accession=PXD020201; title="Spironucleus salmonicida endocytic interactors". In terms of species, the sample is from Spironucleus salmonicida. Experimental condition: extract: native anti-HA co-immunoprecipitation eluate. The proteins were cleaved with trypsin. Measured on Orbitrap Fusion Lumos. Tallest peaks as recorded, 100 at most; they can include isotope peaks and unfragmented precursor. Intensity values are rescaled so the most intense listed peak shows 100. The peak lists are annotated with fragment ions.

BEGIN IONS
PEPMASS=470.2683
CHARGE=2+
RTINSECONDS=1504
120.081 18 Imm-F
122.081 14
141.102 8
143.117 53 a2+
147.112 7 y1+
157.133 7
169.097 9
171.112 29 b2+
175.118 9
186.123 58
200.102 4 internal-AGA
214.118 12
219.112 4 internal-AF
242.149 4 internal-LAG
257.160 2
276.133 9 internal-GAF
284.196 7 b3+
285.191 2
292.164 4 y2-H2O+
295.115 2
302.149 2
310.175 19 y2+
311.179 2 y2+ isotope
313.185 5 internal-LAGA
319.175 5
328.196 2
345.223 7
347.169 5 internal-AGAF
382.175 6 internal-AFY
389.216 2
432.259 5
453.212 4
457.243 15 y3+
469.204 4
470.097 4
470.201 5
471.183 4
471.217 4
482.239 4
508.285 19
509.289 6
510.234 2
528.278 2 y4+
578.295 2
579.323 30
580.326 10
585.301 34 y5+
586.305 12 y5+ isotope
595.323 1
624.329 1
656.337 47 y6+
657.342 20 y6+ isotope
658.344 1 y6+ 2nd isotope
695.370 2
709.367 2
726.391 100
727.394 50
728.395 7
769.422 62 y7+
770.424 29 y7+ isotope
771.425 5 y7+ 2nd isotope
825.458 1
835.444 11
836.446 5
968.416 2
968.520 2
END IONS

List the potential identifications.
- AVLAGAFYK - 0.99
Likely interfering peptide: NVFAYAVR/2 at m/z 470.26, with y1+ 175.12, b2+ 214.12, y3+ 345.22, y4+ 508.29, y5+ 579.32, y6+ 726.39, y7+ 825.46